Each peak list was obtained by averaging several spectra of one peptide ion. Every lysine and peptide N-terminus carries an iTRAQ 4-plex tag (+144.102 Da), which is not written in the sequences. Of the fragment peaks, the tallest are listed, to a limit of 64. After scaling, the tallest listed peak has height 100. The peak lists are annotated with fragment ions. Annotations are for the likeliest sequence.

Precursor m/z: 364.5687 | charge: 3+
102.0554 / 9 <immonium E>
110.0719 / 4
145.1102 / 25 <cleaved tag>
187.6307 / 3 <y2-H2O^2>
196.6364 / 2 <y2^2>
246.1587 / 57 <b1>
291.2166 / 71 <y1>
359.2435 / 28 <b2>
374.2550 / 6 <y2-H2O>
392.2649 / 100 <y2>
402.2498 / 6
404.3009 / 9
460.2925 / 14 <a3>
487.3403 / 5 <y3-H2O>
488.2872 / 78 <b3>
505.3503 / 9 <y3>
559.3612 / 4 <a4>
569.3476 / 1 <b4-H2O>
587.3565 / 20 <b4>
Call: TLEVLTK, 50%; else TIEVITK, 50%

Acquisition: The origin of the sample is Plasmodium falciparum. Acquired with HCD fragmentation.